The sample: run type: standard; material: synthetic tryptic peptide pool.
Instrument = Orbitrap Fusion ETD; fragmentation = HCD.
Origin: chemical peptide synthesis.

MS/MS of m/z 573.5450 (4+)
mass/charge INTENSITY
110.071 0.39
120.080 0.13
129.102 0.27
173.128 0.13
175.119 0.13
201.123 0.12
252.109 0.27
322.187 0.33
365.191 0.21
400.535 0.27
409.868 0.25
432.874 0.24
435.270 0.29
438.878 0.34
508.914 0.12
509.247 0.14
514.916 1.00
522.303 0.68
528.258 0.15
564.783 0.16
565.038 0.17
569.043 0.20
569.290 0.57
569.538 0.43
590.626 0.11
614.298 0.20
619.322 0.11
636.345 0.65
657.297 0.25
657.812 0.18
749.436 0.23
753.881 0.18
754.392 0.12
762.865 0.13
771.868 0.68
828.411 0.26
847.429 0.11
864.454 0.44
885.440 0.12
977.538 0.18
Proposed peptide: HNIYEKAFSHSLDLNSIFR
Assignment confidence: very high
Calculated mass: 2290.1495 Da
Mass error: +0.6 ppm
Cleavages seen: 14 of 18
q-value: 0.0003
Precursor neutral mass: 2290.151 Da
Order not fixed by the main ion series: H1-N2, A7-H10
Peak annotations: 175.119 = y1 | 322.187 = y2 | 435.270 = y3 | 522.303 = y4 | 636.345 = y5 | 749.436 = y6 | 864.454 = y7 | 977.538 = y8 | 753.881 = y13 2+ | 252.109 = b2 | 365.191 = b3 | 528.258 = b4 | 657.297 = b5 | 614.298 = b10 2+ | 409.868 = b10 3+ | 657.812 = b11 2+ | 438.878 = b11 3+ | 771.868 = b13 2+ | 514.916 = b13 3+ | 828.411 = b14 2+ | 885.440 = b15 2+ | 590.626 = b15 3+ | 619.322 = y5-NH3 | 847.429 = y7-NH3 | 762.865 = b13-H2O 2+ | 569.043 = parent-H2O 4+ | 569.290 = parent-NH3 4+ | 173.128 = internal SL-CO | 201.123 = internal SL | 110.071 = imm. H | 120.080 = imm. F | 569.538 = parent-NH3 4+ M+1 | 754.392 = y13 2+ M+1